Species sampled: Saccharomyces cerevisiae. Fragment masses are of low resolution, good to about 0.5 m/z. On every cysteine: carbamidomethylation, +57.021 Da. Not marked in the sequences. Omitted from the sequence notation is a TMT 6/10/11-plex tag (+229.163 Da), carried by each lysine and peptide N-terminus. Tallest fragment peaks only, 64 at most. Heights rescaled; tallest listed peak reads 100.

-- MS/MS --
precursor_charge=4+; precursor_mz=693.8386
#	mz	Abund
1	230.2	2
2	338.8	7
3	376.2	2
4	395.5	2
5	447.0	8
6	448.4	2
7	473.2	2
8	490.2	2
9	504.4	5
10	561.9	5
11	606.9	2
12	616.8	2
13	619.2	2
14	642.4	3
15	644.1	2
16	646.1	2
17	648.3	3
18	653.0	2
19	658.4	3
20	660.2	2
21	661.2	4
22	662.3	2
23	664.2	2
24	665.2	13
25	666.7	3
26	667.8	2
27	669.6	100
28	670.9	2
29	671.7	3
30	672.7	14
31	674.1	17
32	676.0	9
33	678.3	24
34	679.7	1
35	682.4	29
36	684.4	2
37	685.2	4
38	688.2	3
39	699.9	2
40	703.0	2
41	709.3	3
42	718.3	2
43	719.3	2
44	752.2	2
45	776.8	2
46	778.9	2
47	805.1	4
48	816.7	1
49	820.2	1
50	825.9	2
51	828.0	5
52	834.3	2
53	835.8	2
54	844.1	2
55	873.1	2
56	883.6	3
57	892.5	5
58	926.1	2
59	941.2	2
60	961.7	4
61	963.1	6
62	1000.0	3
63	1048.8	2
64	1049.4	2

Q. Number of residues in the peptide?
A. Peptide length = 17 residues.

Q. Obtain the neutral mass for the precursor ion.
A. (m/z − 1.00728) × 4 = 2771.325 Da.

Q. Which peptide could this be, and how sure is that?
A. KYEVNFDT[+79.9663]DDDTDSGKR
Est. probability: 99%

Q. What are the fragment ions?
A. 669.6 [precursor-H3PO4^4+] | 678.3 [b7^2+] | 447.0 [y6^2+] | 338.8 [y4^2+] | 963.1 [y15-H3PO4^2+] | 504.4 [y7^2+] | 892.5 [y6] | 561.9 [y8^2+] | 1000.0 [b13-H3PO4^2+] | 883.6 [b10^2+] | 658.4 [y4-H2O] | 941.2 [b11^2+] | 825.9 [b9^2+]

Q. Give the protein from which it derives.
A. Protein BCP1 (BCP1, Q06338), residues 198 to 214.